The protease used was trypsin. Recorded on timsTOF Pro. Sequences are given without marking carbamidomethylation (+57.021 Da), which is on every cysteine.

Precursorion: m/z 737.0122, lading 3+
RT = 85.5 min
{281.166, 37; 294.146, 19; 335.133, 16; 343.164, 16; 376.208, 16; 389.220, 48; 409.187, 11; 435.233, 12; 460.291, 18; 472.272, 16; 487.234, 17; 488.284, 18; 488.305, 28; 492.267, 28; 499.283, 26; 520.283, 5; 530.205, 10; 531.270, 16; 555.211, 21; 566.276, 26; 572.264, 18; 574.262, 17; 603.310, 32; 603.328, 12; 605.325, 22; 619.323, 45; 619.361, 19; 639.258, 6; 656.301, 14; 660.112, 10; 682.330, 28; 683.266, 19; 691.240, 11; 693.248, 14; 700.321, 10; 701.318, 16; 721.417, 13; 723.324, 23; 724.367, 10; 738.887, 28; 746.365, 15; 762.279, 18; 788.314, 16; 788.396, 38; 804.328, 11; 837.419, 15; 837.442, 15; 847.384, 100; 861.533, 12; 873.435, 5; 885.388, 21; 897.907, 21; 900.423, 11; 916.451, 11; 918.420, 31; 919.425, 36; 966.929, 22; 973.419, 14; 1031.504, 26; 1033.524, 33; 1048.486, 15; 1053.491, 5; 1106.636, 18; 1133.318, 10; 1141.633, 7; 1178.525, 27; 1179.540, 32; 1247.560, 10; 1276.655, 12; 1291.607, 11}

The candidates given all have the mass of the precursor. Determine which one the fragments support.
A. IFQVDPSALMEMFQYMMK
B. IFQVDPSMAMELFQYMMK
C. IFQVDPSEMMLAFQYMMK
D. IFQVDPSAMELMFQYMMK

Candidate C. Ion types: b and y; matched: 8 for A, 9 for B, 13 for C and 8 for D.

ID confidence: almost certain, 99%
Assignments: 409.187 y3, 572.264 y4, 700.321 y5, 847.384 y6, 918.420 y7, 1031.504 y8, 1048.486 y17++, 389.220 b3, 488.284 b4, 603.310 b5, 916.451 b8, 1178.525 b10, 1291.607 b11, 460.291 a4, 343.164 internal QVD, 919.425 y7 iso1